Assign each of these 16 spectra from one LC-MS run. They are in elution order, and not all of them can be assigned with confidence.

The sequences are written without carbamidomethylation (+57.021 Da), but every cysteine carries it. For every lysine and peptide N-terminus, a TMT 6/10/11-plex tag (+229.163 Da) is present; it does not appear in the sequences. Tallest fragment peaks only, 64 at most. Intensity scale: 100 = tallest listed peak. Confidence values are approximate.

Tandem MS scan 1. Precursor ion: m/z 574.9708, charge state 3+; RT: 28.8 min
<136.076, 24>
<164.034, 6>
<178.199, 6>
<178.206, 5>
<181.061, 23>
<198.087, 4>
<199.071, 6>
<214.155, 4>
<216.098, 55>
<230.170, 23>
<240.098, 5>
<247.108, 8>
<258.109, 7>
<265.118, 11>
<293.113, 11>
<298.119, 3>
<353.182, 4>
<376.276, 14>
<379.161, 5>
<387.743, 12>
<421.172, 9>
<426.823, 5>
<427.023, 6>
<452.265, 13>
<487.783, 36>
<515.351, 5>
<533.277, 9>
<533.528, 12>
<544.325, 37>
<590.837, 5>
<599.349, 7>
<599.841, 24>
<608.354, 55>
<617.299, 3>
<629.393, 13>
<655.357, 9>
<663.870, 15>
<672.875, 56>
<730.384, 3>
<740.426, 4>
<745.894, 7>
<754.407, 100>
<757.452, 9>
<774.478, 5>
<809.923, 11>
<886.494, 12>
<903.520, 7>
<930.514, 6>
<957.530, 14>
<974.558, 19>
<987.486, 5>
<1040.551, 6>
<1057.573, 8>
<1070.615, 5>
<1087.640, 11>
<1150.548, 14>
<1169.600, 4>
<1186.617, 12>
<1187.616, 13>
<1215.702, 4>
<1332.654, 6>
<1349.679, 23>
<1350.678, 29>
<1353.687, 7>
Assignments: no assignments
Call: no confident match
Precursor neutral mass: 1721.891 Da

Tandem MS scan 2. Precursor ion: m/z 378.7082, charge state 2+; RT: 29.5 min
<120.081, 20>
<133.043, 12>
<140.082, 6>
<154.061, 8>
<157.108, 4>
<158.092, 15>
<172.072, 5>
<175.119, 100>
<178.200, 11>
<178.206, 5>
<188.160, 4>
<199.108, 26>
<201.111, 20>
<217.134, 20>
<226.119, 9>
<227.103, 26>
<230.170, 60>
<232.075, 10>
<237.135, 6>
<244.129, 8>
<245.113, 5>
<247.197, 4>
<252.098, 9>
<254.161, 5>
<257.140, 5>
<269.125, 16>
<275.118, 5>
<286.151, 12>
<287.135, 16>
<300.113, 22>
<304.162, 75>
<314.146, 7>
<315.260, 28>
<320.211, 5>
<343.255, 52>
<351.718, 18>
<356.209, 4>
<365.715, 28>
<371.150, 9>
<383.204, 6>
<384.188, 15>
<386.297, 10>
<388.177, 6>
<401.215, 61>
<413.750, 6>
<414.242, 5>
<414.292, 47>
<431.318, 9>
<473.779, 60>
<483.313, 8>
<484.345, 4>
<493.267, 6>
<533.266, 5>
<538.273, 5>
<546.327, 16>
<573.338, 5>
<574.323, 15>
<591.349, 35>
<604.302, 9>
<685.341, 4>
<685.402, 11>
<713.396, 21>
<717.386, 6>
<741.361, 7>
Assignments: no assignments
Call: unidentified
Precursor neutral mass: 755.402 Da

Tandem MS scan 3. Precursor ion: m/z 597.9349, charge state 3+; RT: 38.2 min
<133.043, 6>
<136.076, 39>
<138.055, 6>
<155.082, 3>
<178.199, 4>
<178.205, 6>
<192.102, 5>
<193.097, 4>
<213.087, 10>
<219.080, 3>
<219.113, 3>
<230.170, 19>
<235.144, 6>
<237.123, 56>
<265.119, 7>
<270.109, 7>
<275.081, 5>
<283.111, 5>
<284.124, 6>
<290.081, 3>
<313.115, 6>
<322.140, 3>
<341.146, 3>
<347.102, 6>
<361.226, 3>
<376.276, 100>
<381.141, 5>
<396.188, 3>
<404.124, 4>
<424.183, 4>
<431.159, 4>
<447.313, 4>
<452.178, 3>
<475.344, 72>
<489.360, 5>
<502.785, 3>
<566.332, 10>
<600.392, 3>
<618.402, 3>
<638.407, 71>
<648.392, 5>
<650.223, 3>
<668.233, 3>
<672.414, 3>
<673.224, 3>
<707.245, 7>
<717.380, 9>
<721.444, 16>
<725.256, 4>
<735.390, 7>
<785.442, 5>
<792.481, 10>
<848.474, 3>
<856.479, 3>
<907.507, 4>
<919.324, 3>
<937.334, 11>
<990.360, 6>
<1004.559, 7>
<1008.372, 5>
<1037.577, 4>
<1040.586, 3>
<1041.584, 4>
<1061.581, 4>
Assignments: no assignments
Call: not identified
Precursor neutral mass: 1790.783 Da

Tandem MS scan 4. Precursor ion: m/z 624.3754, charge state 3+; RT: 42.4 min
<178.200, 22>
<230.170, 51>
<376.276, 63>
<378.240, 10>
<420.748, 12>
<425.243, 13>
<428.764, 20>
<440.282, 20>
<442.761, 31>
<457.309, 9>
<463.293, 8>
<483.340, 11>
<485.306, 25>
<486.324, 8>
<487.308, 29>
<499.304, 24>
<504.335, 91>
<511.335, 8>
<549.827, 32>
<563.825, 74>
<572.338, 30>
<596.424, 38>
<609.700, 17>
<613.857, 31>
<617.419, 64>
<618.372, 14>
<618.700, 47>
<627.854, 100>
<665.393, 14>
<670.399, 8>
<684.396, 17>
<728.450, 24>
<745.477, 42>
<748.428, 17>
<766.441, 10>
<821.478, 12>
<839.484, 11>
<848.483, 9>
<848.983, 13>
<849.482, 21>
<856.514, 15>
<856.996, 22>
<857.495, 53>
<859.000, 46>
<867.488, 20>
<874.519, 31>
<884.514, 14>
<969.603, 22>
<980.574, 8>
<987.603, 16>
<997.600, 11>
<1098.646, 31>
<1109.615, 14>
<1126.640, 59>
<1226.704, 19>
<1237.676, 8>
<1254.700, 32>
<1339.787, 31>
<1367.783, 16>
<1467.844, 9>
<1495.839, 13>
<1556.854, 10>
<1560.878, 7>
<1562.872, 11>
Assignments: 376.276 = y1 +K | 504.335 = y2 +Q | 617.419 = y3 +L | 487.308 = b3 +GSL | 1254.700 = b10 | 627.854 = b10 2+ | 1367.783 = b11 +L | 684.396 = b11 2+ | 1495.839 = b12 +Q | 748.428 = b12 2+ | 486.324 = y2-H2O | 420.748 = b6-H2O 2+ | 1237.676 = b10-NH3 | 1226.704 = a10 | 1339.787 = a11 | 1467.844 = a12 | 618.372 = prec-H2O 3+ | 618.700 = prec-NH3 3+ | 230.170 = intact tag
Call: GSLRQSPLEGLQK
Estimated confidence: very low, 25%
Could also be: none close
Precursor neutral mass: 1870.104 Da

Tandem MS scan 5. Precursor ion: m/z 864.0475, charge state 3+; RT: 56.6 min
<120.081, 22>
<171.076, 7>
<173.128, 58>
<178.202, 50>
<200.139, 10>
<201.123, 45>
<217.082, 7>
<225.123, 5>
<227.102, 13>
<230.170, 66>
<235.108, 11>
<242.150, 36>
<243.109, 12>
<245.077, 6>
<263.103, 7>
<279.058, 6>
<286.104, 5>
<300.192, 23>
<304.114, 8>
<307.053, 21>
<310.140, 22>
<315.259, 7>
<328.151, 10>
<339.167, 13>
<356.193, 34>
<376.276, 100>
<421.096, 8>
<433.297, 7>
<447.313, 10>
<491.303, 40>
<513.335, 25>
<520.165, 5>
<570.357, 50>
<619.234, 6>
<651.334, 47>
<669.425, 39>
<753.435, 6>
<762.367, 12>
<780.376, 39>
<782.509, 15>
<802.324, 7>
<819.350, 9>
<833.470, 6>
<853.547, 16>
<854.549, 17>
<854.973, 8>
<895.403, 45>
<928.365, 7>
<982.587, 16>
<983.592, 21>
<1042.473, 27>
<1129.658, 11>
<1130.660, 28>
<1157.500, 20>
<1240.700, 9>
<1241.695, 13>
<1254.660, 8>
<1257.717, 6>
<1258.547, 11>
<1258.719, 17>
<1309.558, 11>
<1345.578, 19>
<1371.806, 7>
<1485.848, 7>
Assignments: no assignments
Call: not identified
Precursor neutral mass: 2589.121 Da

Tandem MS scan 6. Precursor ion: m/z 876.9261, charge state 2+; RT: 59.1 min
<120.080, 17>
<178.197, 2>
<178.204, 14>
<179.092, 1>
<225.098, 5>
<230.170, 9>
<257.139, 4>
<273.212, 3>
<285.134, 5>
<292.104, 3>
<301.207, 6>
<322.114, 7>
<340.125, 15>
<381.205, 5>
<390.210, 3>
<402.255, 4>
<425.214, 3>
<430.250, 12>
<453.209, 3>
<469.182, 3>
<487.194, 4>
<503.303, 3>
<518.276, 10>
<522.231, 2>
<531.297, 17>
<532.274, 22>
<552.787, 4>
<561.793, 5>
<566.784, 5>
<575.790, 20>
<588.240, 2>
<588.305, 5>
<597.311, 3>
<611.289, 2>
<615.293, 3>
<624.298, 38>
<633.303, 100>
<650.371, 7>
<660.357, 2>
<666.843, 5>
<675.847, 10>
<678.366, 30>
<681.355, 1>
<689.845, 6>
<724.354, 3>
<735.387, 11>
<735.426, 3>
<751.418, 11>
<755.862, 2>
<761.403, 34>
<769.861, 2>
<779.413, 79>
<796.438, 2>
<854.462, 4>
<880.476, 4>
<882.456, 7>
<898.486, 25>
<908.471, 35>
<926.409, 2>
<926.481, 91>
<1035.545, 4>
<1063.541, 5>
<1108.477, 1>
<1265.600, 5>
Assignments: no assignments
Call: not identified
Precursor neutral mass: 1751.838 Da

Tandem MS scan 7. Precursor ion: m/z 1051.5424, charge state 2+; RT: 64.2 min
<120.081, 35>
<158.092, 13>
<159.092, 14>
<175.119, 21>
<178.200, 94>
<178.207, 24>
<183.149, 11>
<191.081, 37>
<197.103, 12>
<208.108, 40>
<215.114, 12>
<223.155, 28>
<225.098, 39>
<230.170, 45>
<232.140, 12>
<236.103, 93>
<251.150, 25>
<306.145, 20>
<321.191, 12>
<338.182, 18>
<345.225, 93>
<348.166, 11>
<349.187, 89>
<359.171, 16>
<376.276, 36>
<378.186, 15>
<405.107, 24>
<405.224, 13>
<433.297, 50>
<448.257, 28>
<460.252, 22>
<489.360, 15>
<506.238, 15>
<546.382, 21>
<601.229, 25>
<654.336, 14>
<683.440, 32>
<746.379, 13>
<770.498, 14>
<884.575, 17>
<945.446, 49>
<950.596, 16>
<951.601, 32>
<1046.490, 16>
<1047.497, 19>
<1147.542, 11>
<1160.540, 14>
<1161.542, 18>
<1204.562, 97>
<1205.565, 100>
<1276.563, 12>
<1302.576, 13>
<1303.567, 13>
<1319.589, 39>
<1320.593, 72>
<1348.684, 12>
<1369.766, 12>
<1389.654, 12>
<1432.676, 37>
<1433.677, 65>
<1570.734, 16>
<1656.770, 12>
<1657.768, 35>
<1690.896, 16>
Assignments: no assignments
Call: unidentified
Precursor neutral mass: 2101.070 Da

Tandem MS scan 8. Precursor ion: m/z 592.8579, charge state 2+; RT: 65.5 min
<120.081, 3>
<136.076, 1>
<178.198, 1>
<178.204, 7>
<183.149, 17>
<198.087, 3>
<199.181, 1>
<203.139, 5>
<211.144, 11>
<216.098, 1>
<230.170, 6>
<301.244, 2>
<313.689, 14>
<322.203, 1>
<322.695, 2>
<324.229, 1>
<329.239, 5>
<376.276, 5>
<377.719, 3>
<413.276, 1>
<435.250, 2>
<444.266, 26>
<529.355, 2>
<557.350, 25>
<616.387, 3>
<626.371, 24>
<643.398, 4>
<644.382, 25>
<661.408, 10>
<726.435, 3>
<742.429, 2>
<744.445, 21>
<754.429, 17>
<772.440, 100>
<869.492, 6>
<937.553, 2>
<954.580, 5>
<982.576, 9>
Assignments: no assignments
Call: no reliable match
Precursor neutral mass: 1183.701 Da

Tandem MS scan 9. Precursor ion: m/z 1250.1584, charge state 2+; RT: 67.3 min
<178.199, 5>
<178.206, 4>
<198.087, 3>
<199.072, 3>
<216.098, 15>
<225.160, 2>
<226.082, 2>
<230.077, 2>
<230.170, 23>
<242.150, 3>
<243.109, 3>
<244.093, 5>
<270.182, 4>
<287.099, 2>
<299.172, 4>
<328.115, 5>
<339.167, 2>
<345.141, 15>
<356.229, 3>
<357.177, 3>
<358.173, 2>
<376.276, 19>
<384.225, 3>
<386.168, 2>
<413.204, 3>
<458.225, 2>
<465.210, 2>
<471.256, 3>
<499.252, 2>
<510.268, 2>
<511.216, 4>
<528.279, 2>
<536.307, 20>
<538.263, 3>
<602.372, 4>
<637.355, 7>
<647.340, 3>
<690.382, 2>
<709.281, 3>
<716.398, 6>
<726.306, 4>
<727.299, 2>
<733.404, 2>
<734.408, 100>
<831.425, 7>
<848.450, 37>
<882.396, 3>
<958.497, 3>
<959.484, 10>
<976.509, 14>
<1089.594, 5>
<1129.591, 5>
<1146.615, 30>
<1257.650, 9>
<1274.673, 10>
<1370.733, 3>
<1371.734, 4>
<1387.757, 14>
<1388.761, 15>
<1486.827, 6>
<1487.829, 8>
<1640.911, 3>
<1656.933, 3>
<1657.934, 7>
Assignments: no assignments
Call: none found
Precursor neutral mass: 2498.302 Da

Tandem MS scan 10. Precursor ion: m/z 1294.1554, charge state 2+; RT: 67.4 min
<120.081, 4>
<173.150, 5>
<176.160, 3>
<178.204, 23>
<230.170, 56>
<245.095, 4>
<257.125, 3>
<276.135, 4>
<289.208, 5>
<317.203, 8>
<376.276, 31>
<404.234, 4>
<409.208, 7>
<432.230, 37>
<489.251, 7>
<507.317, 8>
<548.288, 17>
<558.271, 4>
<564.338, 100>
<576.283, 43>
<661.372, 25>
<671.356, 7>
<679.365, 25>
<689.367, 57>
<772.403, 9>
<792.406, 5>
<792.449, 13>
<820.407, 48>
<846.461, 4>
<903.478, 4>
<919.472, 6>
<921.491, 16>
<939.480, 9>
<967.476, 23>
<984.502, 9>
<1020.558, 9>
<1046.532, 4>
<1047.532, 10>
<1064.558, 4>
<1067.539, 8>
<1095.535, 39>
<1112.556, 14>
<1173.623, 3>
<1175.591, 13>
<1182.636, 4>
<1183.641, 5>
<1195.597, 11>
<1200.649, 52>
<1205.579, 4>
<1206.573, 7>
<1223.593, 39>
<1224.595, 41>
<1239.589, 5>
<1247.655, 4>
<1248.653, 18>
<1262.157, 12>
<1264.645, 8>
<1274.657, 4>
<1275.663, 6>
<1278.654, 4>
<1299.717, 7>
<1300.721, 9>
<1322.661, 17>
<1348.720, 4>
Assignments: no assignments
Call: none found
Precursor neutral mass: 2586.296 Da

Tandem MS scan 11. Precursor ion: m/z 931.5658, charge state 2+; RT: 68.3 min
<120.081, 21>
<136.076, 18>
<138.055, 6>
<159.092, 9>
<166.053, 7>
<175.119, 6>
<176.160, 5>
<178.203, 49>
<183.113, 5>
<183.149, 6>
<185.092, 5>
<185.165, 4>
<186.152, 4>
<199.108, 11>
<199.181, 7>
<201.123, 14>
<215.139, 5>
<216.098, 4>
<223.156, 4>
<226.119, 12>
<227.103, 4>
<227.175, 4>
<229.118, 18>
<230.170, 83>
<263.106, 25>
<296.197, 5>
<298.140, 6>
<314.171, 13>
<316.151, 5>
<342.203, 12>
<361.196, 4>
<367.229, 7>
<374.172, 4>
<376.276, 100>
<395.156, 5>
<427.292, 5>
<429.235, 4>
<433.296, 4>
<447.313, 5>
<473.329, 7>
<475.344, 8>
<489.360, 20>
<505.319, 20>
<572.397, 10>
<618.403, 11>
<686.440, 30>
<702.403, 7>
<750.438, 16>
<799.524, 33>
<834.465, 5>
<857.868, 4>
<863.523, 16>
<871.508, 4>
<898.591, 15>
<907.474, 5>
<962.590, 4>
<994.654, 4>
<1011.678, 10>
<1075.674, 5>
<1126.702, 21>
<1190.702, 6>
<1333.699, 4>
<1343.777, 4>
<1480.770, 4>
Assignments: no assignments
Call: unidentified
Precursor neutral mass: 1861.117 Da

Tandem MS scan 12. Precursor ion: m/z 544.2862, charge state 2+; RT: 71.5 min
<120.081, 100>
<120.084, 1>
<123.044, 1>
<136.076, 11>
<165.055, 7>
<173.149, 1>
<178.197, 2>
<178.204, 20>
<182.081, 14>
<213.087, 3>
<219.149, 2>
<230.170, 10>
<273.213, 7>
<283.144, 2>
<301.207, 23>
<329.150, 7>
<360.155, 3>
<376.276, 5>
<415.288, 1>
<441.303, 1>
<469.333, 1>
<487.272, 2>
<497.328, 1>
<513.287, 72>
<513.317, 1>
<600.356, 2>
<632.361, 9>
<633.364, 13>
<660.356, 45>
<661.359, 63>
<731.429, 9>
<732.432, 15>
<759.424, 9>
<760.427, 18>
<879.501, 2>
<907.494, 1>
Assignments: no assignments
Call: none found
Precursor neutral mass: 1086.558 Da

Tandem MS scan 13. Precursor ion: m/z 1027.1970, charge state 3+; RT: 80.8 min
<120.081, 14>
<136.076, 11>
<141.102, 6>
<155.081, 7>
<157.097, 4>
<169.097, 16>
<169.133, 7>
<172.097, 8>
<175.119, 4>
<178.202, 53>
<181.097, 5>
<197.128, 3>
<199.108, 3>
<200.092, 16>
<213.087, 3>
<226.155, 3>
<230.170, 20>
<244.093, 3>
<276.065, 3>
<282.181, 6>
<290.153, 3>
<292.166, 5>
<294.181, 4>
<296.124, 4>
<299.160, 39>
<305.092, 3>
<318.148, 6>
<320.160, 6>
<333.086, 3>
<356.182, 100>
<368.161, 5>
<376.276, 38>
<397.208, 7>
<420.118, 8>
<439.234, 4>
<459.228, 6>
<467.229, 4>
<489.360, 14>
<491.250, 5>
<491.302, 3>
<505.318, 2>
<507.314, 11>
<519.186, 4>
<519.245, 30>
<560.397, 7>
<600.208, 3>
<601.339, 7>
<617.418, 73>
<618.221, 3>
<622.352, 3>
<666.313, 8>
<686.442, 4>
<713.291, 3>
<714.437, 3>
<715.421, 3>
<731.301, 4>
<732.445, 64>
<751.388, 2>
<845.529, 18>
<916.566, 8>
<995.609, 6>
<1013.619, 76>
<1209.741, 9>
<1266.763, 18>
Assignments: no assignments
Call: unknown
Precursor neutral mass: 3078.569 Da

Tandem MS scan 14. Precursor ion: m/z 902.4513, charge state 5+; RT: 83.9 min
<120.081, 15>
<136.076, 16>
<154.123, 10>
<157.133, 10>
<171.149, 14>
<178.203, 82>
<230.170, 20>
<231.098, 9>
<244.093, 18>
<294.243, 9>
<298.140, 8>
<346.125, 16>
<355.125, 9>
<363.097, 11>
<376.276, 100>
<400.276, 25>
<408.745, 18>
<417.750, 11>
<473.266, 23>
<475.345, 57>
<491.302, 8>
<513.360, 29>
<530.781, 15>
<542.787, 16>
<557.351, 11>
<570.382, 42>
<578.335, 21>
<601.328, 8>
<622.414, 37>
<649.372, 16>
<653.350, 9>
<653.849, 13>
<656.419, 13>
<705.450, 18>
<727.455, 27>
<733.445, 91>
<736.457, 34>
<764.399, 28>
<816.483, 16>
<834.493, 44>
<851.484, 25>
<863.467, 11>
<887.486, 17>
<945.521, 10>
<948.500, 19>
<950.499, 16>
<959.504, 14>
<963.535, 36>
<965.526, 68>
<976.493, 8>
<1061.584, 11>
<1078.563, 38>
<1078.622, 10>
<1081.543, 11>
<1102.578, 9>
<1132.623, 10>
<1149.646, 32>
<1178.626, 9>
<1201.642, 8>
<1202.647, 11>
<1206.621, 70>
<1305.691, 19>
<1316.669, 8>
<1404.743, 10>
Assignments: no assignments
Call: no peptide assigned
Precursor neutral mass: 4507.220 Da
Some peaks fit a peptide that may have been co-isolated: GILGYTEDQVVSCDFNSNSHSSTFDAGAGIALNDNFVK/5 at m/z 902.44, with 376.276 = y1 | 400.276 = b2 | 475.345 = y2 | 513.360 = b3 | 570.382 = b4 | 622.414 = y3 | 733.445 = b5 | 736.457 = y4 | 834.493 = b6 | 851.484 = y5 | 963.535 = b7 | 965.526 = y6 | 1078.563 = b8 | 1149.646 = y8 | 1206.621 = b9 | 1305.691 = b10

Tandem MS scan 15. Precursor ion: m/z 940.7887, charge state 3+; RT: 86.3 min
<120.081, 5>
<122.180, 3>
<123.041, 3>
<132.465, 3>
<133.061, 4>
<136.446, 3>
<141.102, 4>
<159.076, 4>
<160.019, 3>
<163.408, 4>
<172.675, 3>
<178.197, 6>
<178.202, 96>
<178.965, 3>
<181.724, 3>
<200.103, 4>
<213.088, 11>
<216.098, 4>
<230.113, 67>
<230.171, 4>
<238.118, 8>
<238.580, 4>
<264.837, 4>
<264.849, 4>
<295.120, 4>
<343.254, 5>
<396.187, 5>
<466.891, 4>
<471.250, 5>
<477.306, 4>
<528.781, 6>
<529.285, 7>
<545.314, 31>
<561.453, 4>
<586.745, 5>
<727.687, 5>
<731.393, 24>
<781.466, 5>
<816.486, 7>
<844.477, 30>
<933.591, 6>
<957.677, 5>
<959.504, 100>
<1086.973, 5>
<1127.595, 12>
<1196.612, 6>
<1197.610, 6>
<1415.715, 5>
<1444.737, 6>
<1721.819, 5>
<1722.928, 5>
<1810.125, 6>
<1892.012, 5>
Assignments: no assignments
Call: unknown
Precursor neutral mass: 2819.344 Da

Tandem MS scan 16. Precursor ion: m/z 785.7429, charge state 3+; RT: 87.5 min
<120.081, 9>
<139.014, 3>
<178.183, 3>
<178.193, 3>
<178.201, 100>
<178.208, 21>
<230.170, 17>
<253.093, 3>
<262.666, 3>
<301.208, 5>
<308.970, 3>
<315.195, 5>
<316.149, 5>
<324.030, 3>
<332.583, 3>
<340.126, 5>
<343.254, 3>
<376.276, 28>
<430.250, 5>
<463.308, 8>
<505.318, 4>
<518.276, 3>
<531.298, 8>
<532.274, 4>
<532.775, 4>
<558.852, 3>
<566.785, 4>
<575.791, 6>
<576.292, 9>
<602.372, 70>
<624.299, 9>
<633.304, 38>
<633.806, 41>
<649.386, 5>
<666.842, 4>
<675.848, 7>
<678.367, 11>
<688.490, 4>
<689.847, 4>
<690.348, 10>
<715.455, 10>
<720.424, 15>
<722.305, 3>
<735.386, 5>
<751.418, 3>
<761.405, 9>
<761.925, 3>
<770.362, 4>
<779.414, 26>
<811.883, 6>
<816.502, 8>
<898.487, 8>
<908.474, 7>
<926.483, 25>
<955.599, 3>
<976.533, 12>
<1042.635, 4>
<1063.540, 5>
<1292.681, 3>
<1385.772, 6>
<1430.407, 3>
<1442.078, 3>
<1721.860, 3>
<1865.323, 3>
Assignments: no assignments
Call: unassigned
Precursor neutral mass: 2354.207 Da

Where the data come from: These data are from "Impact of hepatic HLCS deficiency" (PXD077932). The sample was prepared from Mus musculus. Enzyme: trypsin. Instrument used: Orbitrap Fusion Lumos. Fragmentation used: HCD.